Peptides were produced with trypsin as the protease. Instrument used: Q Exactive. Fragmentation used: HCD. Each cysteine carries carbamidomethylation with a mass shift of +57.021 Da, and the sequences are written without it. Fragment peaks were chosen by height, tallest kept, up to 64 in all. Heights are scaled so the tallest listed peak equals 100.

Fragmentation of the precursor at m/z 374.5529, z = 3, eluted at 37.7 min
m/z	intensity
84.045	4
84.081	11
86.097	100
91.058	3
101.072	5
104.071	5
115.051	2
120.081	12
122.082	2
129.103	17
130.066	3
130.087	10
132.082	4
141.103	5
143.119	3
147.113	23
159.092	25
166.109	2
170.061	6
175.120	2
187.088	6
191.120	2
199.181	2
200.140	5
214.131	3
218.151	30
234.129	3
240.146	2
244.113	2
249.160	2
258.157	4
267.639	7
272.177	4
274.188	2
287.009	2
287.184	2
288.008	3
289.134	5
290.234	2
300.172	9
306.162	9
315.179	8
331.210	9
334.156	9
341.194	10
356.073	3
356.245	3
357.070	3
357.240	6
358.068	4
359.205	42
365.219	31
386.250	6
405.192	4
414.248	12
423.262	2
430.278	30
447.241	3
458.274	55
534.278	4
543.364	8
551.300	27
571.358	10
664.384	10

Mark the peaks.
y1 +K 147.113
y2 +A 218.151
y3 +F 365.219
y4 +W 551.300
y5 +L 664.384
b2 +RT 258.157
b3 +T 359.205
b4 +V 458.274
b5 +L 571.358
y1-H2O 129.103
y1-NH3 130.087
y2-H2O 200.140
y4-NH3 534.278
y4-NH3²⁺ 267.639
b2-H2O 240.146
b3-H2O 341.194
a3 331.210
a4 430.278
a5 543.364
LW-CO internal 272.177
LW internal 300.172
WF-CO internal 306.162
WF internal 334.156
WFA internal 405.192
LWF internal 447.241
Imm-K-NH3 84.081
Imm-L/I 86.097
Imm-F 120.081
Imm-W 159.092

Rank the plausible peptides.
1) RTTVLWFAK - very strong